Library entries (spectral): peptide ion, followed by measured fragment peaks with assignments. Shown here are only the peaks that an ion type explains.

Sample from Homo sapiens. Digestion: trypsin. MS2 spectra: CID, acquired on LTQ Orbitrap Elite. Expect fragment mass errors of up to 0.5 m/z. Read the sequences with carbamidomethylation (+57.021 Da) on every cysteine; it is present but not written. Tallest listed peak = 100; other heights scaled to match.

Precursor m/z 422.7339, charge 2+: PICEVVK
147.07 23 y1
183.19 20 a2
211.10 15 b2
246.09 18 y2
474.51 13 y4
599.37 28 b5
616.36 20 y5-H2O
634.56 100 y5
635.43 17 y5 M+1
747.36 64 y6
Posterior probability: 99%